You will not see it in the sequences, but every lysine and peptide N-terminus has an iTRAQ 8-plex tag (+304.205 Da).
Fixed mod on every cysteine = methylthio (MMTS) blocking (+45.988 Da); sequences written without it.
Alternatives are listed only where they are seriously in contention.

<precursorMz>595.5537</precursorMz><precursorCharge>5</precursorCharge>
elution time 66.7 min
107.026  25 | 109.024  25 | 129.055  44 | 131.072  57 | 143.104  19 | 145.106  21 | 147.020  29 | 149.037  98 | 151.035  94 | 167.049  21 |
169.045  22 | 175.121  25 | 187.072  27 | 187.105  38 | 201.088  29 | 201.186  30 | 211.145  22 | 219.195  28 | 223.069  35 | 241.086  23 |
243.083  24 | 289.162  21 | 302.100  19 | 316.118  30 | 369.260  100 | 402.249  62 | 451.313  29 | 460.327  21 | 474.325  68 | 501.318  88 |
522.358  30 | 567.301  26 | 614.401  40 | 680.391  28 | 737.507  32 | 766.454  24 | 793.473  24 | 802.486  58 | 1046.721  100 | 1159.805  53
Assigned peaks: 175.121 is y1; 289.162 is y2; 402.249 is y3; 501.318 is y4; 614.401 is y5; 802.486 is y7; 737.507 is b1; 369.260 is b1 2+; 474.325 is b3 2+; 1046.721 is b4; 1159.805 is b5; 187.072 is int(GE); 201.088 is int(AE); 211.145 is int(PL); 302.100 is int(DGE)
Candidates: {"KPLVIIAEDVDGEALSTLVLNR": 0.90}
PTMs: only the fixed ones | Formula: C119[13C]14H229N33[15N]2O40 | Precursor mass error: -1.7 ppm | Share of listed intensity explained: 47% | Backbone bonds with an ion: 10 of 21 | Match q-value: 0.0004 | Protein: 60 kDa heat shock protein, mitochondrial (HSPD1, P10809) | Location: 269-290 | Neutral mass: 2972.732 Da | Order taken from the database: P2-L3, I6-L15, S16-T17

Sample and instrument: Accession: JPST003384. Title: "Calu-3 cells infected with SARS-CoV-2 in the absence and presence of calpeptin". Species sampled: Homo sapiens. Sample details: strain: Calu-3; material: cells. The proteins underwent trypsin digestion. The instrument was TripleTOF 5600.